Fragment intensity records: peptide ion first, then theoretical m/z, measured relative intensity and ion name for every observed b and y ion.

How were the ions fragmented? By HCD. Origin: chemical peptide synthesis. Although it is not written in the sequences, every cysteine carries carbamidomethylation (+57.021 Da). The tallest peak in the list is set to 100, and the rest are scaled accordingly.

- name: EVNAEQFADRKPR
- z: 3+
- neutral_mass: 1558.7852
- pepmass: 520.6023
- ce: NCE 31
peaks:
175.119 2 <y1>
229.118 7 <b2>
272.172 2 <y2>
278.688 7 <y4^2+>
336.201 2 <y5^2+>
343.161 1 <b3>
371.720 6 <y6^2+>
400.267 1 <y3>
445.254 12 <y7^2+>
509.283 33 <y8^2+>
556.368 4 <y4>
573.804 49 <y9^2+>
609.323 48 <y10^2+>
666.344 100 <y11^2+>
715.879 3 <y12^2+>
$$$$

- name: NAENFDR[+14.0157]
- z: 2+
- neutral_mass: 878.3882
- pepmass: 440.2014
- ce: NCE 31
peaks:
186.087 33 <b2>
189.135 60 <y1>
283.140 1 <y4^2+>
304.162 14 <y2>
315.130 13 <b3>
451.230 27 <y3>
565.273 92 <y4>
576.241 4 <b5>
694.315 100 <y5>
765.353 21 <y6>
$$$$

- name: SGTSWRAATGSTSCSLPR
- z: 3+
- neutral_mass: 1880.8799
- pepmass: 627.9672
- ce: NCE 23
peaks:
175.119 10 <y1>
246.108 17 <b3>
272.172 45 <y2>
316.663 14 <y5^2+>
360.179 22 <y6^2+>
385.256 17 <y3>
409.201 10 <b8^2+>
410.703 17 <y7^2+>
454.219 9 <y8^2+>
459.725 17 <b9^2+>
472.288 47 <y4>
482.729 7 <y9^2+>
488.236 12 <b10^2+>
531.752 16 <b11^2+>
533.253 15 <y10^2+>
568.772 5 <y11^2+>
582.276 13 <b12^2+>
604.290 15 <y12^2+>
625.792 6 <b13^2+>
632.318 83 <y5>
675.321 10 <b6>
682.341 16 <y13^2+>
719.350 100 <y6>
746.358 10 <b7>
775.381 40 <y14^2+>
817.395 28 <b8>
818.897 62 <y15^2+>
820.398 40 <y7>
897.931 7 <y17^2+>
907.430 19 <y8>
918.443 19 <b9>
964.452 23 <y9>
975.464 16 <b10>
1062.496 14 <b11>
1065.499 17 <y10>
1163.544 13 <b12>
1250.576 6 <b13>
$$$$

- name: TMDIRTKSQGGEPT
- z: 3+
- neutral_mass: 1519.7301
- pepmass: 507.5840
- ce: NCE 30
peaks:
120.066 12 <y1>
217.118 100 <y2>
233.095 21 <b2>
348.122 19 <b3>
461.206 2 <b4>
467.245 3 <b8^2+>
531.274 4 <b9^2+>
559.785 1 <b10^2+>
587.315 4 <y11^2+>
588.296 8 <b11^2+>
617.308 8 <b5>
644.828 29 <y12^2+>
652.817 82 <b12^2+>
701.343 15 <b13^2+>
710.348 12 <y13^2+>
718.355 4 <b6>
846.450 6 <b7>
933.482 1 <b8>
1061.541 1 <b9>
$$$$

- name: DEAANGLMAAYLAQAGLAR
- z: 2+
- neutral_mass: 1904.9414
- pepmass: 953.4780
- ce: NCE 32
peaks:
175.119 17 <y1>
245.077 40 <b2>
246.156 10 <y2>
316.114 45 <b3>
359.240 4 <y3>
387.151 10 <b4>
416.262 15 <y4>
487.299 24 <y5>
558.215 10 <b6>
615.357 20 <y6>
671.299 9 <b7>
686.394 39 <y7>
799.478 44 <y8>
962.542 71 <y9>
1033.579 85 <y10>
1104.616 95 <y11>
1235.656 100 <y12>
1348.741 17 <y13>
1405.762 29 <y14>
1519.805 17 <y15>
$$$$

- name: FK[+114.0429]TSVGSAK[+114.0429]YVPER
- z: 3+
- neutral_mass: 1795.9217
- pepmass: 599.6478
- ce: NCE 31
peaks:
175.119 13 <y1>
201.111 3 <y3^2+>
304.162 2 <y2>
390.214 13 <b2>
401.214 99 <y3>
411.211 1 <b7^2+>
453.246 18 <y6^2+>
488.764 7 <y7^2+>
491.261 7 <b3>
500.283 45 <y4>
532.280 3 <y8^2+>
560.791 4 <y9^2+>
567.799 7 <b9^2+>
578.293 3 <b4>
610.325 2 <y10^2+>
649.330 4 <b10^2+>
653.841 2 <y11^2+>
663.346 100 <y5>
677.362 13 <b5>
698.865 2 <b11^2+>
704.365 7 <y12^2+>
734.383 6 <b6>
821.415 8 <b7>
825.434 2 <y13^2+>
892.452 11 <b8>
905.484 14 <y6>
976.521 4 <y7>
1063.553 2 <y8>
1120.575 5 <y9>
1134.590 2 <b9>
$$$$

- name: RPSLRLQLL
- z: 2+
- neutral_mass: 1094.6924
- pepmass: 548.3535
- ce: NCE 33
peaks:
132.102 14 <y1>
245.186 17 <y2>
254.161 4 <b2>
305.693 17 <b5^2+>
341.193 1 <b3>
362.235 10 <b6^2+>
426.264 21 <b7^2+>
454.277 7 <b4>
470.303 17 <y8^2+>
482.806 20 <b8^2+>
610.378 3 <b5>
642.430 2 <y5>
723.462 7 <b6>
755.514 4 <y6>
842.546 13 <y7>
851.521 2 <b7>
939.599 100 <y8>
$$$$